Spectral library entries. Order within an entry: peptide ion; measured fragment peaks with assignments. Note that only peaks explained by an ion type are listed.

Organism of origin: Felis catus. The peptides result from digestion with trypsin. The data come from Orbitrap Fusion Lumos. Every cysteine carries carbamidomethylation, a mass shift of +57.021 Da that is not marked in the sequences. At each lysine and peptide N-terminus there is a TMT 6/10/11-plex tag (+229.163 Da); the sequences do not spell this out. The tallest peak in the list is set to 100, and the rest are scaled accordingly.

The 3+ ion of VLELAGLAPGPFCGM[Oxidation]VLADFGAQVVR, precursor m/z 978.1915
120.08 / 5 (immonium F)
155.08 / 9 (internal PG)
175.12 / 14 (y1)
230.17 / 15 (cleaved tag)
252.13 / 6 (internal PGP)
329.24 / 10 (b1)
365.09 / 6 (internal CGM[Oxidation])
399.20 / 8 (internal PGPF)
442.32 / 8 (b2)
559.23 / 5 (internal PGPFC)
571.36 / 28 (b3)
572.35 / 4 (y5)
616.25 / 5 (internal PGPFCG)
629.37 / 15 (y6)
656.46 / 5 (a4)
684.45 / 33 (b4)
755.48 / 28 (b5)
776.44 / 49 (y7)
812.51 / 100 (b6)
891.47 / 22 (y8)
897.59 / 16 (a7)
925.59 / 69 (b7)
936.97 / 22 (y18-CH4SO++)
962.50 / 46 (y9)
968.63 / 6 (a8)
968.97 / 22 (y18++)
996.63 / 89 (b8)
1075.59 / 48 (y10)
1150.69 / 5 (b10)
1174.65 / 20 (y11)
1257.69 / 8 (y12-CH4SO)
1314.71 / 23 (y13-CH4SO)
1321.68 / 5 (y12)
1474.74 / 8 (y14-CH4SO)
P(correct): 99%

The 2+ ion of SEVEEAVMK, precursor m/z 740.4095
230.17 / 100 (cleaved tag)
289.21 / 6 (a1)
317.20 / 7 (b1)
376.28 / 28 (y1)
446.24 / 52 (b2)
507.31 / 17 (y2)
545.31 / 12 (b3)
606.38 / 11 (y3)
674.35 / 11 (b4)
677.42 / 13 (y4)
731.40 / 6 (precursor-H2O++)
803.40 / 17 (b5)
874.43 / 23 (b6)
935.50 / 13 (y6)
973.51 / 23 (b7)
1034.58 / 7 (y7)
1104.54 / 7 (b8)
P(correct): 99%

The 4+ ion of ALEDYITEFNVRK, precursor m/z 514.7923
102.05 / 2 (immonium E)
120.08 / 3 (immonium F)
136.08 / 25 (immonium Y)
203.10 / 2 (internal TE-CO)
230.17 / 9 (cleaved tag)
231.10 / 2 (internal TE)
273.21 / 1 (a1)
301.21 / 7 (b1)
364.73 / 1 (y4-NH3++)
373.25 / 1 (y4++)
376.28 / 8 (y1)
386.30 / 1 (a2)
414.29 / 8 (b2)
438.27 / 2 (y5-NH3++)
446.78 / 17 (y5++)
502.30 / 2 (y6-H2O++)
511.30 / 17 (y6++)
543.33 / 8 (b3)
552.82 / 2 (y7-H2O++)
553.32 / 2 (y7-H2O++ iso1)
561.83 / 100 (y7++)
609.37 / 3 (y8-H2O++)
614.42 / 2 (y3-NH3)
618.37 / 26 (y8++)
640.35 / 2 (b4-H2O)
658.36 / 69 (b4)
699.90 / 5 (y9++)
728.46 / 3 (y4-NH3)
757.42 / 2 (y10++)
793.43 / 6 (a5)
821.42 / 27 (b5)
875.53 / 2 (y5-NH3)
878.47 / 1 (y12++)
934.51 / 1 (b6)
P(correct): 99%